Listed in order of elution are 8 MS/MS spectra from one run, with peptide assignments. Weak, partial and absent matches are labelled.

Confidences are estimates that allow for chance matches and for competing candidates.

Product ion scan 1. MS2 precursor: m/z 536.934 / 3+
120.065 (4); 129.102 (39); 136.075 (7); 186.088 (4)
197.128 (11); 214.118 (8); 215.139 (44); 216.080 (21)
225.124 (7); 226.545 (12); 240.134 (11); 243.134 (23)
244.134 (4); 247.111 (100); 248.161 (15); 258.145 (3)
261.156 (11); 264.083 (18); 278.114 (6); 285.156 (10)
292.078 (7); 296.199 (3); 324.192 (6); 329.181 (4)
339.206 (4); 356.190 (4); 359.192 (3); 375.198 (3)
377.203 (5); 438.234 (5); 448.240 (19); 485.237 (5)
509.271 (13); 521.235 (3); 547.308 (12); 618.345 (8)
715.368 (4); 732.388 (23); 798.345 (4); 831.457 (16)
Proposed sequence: ENEDVKYNETVLR
ID confidence: low, 60%
Other candidates: EGFSDEVINQTIEK, very low, 15%; none of these, very low, 25%
Different peptides fit this precursor.
Precursor neutral mass: 1607.780 Da
Assigned peaks (top candidate): immonium Y (136.075)

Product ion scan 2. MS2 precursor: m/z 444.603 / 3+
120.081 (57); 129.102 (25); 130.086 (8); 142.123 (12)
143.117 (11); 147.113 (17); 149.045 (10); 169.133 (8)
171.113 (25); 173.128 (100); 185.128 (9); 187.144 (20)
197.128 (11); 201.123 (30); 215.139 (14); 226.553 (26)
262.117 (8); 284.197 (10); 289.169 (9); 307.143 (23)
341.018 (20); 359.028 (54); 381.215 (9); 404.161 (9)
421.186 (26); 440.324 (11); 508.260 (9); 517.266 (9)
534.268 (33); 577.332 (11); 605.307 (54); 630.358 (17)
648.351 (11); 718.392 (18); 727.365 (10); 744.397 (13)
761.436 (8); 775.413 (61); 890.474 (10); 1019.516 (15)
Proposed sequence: KVIVVTDPVAYK
ID confidence: high, 90%
Other candidates: none close
Precursor neutral mass: 1330.787 Da
Assigned peaks: y7-H2O (775.413), y1-H2O (129.102), y1 (147.113), b4 (440.324), y5 (577.332), y3 (381.215), y5++ (289.169), y1-NH3 (130.086)
Likely interfering peptide: LGLALNC[Carbamidomethyl]K, 2+, precursor 444.75. Ions: b2 (171.113), b3 (284.197), y2 (307.143), y3 (421.186), y4 (534.268), y5 (605.307), y6 (718.392)

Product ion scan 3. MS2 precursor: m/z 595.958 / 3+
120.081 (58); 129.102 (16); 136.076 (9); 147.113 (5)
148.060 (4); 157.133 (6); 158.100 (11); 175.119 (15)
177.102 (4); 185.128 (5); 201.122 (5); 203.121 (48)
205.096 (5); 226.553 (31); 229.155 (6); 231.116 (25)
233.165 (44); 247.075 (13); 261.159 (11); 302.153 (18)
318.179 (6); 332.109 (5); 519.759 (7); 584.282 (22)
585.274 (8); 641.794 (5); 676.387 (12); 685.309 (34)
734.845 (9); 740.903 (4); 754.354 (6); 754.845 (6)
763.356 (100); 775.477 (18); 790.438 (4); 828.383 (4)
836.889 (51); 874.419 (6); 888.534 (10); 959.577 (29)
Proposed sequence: IFGVSDEFVNESMRR
ID confidence: very high, 99%
Other candidates: none close
Precursor neutral mass: 1784.852 Da
Assigned peaks: y13++ (763.356), immonium F (120.081), y14++ (836.889), a2 (233.165), y11++ (685.309), y9++ (584.282), y1 (175.119), b2 (261.159), y12++ (734.845), y8++ (519.759), b3 (318.179), y13-NH3++ (754.845), y13-H2O++ (754.354), y7-NH3 (874.419), int(FG) (205.096), y10++ (641.794), int(SDE) (332.109), int(FG-CO) (177.102), y14-NH3++ (828.383)
Likely interfering peptide: MVAIVSTLVEK, 2+, precursor 595.35. Ions: y1 (147.113), b2 (231.116), b3 (302.153), y6 (676.387), y8 (888.534), y9 (959.577)

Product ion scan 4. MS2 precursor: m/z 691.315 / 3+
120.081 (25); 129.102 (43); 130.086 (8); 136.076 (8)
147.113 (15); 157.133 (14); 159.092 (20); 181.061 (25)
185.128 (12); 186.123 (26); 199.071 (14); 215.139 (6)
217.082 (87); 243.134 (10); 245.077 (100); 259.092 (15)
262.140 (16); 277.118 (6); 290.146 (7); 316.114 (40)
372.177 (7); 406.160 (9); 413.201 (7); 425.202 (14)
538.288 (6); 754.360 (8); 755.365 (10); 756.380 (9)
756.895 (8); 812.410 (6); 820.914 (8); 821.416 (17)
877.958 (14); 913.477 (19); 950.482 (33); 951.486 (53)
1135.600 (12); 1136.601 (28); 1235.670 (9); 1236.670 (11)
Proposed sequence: FGWFTWDGKEYHLDDR
ID confidence: low, 60%
Other candidates: none of these, low, 40%
Precursor neutral mass: 2070.923 Da
Assigned peaks: immonium F (120.081), immonium W (159.092), immonium Y (136.076), y2 (290.146)
Likely interfering peptide: DEALEEFVGKPVSEIYDK, 3+, precursor 690.01. Ions: y1 (147.113), b2 (245.077), y2 (262.140), b3 (316.114), y3 (425.202), y4 (538.288), y6 (754.360), y8 (950.482), y10 (1135.600)

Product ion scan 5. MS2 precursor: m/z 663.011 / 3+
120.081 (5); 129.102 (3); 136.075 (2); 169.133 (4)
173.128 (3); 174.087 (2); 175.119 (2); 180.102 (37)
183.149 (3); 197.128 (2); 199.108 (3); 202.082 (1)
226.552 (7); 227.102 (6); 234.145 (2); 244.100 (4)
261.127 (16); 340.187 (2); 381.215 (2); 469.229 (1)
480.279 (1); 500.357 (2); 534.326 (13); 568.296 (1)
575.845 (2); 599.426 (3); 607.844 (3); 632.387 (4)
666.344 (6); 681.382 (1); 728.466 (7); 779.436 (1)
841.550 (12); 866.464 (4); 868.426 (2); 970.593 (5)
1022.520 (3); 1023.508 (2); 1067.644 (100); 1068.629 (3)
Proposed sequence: NSFLKDYPGVSIGEVFSK
ID confidence: high, 90%
Other candidates: none close
Precursor neutral mass: 1986.011 Da
Assigned peaks: y6 (666.344), immonium F (120.081), y8 (866.464), y1-H2O (129.102), y3 (381.215), b7 (868.426), immonium Y (136.075), a2 (174.087), y2 (234.145), b2 (202.082), y7 (779.436), y4 (480.279)

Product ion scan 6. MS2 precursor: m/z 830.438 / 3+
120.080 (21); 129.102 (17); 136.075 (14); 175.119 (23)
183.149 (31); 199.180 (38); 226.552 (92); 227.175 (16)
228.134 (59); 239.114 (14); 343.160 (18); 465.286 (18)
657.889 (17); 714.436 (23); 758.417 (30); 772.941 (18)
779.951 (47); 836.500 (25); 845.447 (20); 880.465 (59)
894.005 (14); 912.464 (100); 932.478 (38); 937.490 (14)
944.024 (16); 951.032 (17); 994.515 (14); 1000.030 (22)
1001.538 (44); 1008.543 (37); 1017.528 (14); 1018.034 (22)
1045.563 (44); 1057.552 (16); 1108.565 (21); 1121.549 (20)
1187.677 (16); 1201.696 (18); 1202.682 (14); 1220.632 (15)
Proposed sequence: GGLLDPIPGGTYKVTEDM[Oxidation]LEVLR
ID confidence: high, 90%
Other candidates: none close
Precursor neutral mass: 2488.292 Da
Assigned peaks: y16++ (912.464), b3 (228.134), y16-CH4SO++ (880.465), y6-H2O (758.417), y1 (175.119), y18++ iso1 (1018.034), y9 (1121.549), y9-CH4SO (1057.552), y18++ (1017.528), immonium Y (136.075)

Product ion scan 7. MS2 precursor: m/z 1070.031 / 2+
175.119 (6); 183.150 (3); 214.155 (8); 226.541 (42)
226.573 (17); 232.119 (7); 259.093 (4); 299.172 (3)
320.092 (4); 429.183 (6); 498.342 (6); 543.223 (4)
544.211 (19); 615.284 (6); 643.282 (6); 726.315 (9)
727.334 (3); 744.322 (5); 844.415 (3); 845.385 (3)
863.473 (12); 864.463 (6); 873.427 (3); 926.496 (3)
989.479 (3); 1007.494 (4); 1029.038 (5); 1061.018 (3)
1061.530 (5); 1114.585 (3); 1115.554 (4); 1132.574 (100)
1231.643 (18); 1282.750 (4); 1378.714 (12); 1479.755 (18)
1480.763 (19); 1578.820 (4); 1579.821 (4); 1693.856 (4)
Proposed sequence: QLGM[Oxidation]DVTFVPGDFNTLVNR
ID confidence: very high, 99%
Other candidates: none close
Precursor neutral mass: 2138.047 Da
Assigned peaks: y10 (1132.574), y13 iso1 (1480.763), b5-NH3 (544.211), y13 (1479.755), y11 (1231.643), y12 (1378.714), y7 (863.473), a2 (214.155), b6-NH3 (643.282), y1 (175.119), b4-NH3 (429.183), b7-NH3 (744.322), int(GM[Oxidation]D) (320.092), b5-H2O (543.223), y14 iso1 (1579.821), y15 (1693.856), y10-NH3 (1115.554), y14 (1578.820), b9 (1007.494), b3 (299.172), p-H2O++ (1061.018), b8-CH4SO (844.415), b9-H2O (989.479)

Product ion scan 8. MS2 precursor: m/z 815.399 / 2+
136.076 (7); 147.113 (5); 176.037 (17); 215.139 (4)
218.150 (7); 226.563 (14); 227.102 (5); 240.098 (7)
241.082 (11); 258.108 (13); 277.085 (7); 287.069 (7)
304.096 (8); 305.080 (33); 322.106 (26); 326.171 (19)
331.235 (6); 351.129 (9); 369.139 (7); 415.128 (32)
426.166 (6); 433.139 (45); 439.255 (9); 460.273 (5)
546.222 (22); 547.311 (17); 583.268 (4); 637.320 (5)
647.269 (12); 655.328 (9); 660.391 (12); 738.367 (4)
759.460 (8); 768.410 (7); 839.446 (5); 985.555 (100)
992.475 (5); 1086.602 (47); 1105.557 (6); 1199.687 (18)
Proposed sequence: FDYVLNVVFNEDR
ID confidence: high, 90%
Other candidates: none close
Precursor neutral mass: 1628.783 Da
Assigned peaks: immonium Y (136.076), b3 (426.166), y9 (1105.557), y8 (992.475)

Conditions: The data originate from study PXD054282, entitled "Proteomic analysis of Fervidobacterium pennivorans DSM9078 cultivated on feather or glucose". The sample was sourced from Fervidobacterium pennivorans DSM 9078. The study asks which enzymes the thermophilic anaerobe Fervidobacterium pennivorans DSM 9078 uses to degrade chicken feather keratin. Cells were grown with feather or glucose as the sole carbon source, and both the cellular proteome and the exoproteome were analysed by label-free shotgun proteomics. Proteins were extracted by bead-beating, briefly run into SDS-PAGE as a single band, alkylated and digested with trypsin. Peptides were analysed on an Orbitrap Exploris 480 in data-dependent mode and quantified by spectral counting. Sample conditions: strain: DSM 9078; genome: CP003260. The protease used was trypsin. Measurements were performed with Orbitrap Exploris 480 as the instrument.